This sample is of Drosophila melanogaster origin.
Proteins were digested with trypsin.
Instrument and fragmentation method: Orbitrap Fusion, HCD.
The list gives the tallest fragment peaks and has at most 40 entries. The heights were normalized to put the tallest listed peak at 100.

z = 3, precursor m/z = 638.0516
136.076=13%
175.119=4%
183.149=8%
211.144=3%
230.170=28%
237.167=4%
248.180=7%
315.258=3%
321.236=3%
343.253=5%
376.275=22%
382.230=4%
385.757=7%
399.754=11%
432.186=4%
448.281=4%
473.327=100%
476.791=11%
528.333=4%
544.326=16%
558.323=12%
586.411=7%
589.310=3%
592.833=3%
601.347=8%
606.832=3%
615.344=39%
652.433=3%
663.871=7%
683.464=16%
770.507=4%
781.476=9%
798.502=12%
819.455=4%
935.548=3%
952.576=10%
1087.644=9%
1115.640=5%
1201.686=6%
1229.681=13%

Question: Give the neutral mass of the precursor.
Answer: M = (m/z − 1.00728) × 3 = 1911.133 Da.

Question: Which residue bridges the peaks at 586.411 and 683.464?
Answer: Difference 97.053, in line with proline (P) (residue mass 97.053).

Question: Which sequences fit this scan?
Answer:
1. (tmt)-RLGLEPGYNPLPK(tmt) | very high, 99%

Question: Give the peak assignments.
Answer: 376.28 y1 +K(tmt), 473.33 y2 +P, 237.17 y2^2+, 586.41 y3 +L, 683.46 y4 +P, 798.50 b5, 399.75 b5^2+, 448.28 b6^2+ +P, 952.58 b7 +G, 476.79 b7^2+, 1115.64 b8 +Y, 558.32 b8^2+, 1229.68 b9 +N, 615.34 b9^2+, 663.87 b10^2+ +P, 652.43 b4-NH3, 781.48 b5-NH3, 935.55 b7-NH3, 606.83 b9-NH3^2+, 770.51 a5, 1087.64 a8, 1201.69 a9, 183.15 int. PL-CO, 211.14 int. PL, 432.19 int. PGYN, 136.08 Y immonium, 230.17 intact tag

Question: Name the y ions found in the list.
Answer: y1, y2, y3 and y4.

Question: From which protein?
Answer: LD44914p (Dmel\CG1635, Q95TK5), residues 67 to 79.

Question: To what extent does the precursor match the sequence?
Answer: -0.9 ppm, based on a calculated m/z of 638.0522.